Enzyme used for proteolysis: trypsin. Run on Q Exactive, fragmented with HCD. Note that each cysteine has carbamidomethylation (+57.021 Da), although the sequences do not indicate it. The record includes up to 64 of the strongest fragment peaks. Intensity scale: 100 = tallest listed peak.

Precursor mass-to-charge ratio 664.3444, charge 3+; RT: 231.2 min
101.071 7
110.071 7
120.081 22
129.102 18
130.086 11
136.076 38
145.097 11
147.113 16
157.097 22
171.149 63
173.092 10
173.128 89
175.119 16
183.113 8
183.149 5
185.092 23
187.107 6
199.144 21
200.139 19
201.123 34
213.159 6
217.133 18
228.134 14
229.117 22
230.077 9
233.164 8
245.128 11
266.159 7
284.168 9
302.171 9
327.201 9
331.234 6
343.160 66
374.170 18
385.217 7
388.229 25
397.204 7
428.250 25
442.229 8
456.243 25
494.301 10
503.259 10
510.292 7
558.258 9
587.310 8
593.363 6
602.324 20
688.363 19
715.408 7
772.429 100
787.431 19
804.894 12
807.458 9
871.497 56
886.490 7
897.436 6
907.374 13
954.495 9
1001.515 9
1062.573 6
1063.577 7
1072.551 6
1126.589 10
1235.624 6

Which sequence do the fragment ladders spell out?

Precursor m/z 664.3444, charge 3+, neutral mass 1990.011 Da.

Reading the y ions from the C-terminus, with water plus a proton (19.018) as the start:
y1 147.113: +128.095 = K
y2 284.168: +137.055 = H
y3 385.217: +101.049 = T
y5 587.310: +202.093 = tentatively A + M, or T + T, order unknown
y6 688.363: +101.053 = T
y7 787.431: +99.068 = V
y8 886.490: +99.059 = V
y9 1001.515: +115.025 = D
y10 1072.551: +71.036 = A
y11 1235.624: +163.073 = Y
MH+ exceeds the last y ion by 755.39, corresponding to an open gap

Partial sequence: [755.39 Da]YADVVT[202.093 Da]THK.

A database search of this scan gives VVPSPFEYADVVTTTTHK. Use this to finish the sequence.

- VVPSPFE: calculated 755.385, observed 755.39
- TT: calculated 202.095, observed 202.093
Calculated mass 1990.005 Da; observed 1990.011 Da.

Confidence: 0.99
Peak assignments: immonium H at 110.071, immonium F at 120.081, y1-H2O at 129.102, y1-NH3 at 130.086, immonium Y at 136.076, y1 at 147.113, a2 at 171.149, b2 at 199.144, y2-H2O at 266.159, y2 at 284.168, VTT internal at 302.171, PFE internal at 374.170, y3 at 385.217, y5 at 587.310, y6 at 688.363, y7 at 787.431, y14++ at 804.894, y8 at 886.490, y9 at 1001.515, y10 at 1072.551, y11 at 1235.624
Probable second peptide in the scan: LDNLVGIVDVNR (2+), giving y1 at 175.119, b2 at 229.117, b3 at 343.160, y3 at 388.229, b4 at 456.243, y5 at 602.324, y6 at 715.408, y7 at 772.429, y8 at 871.497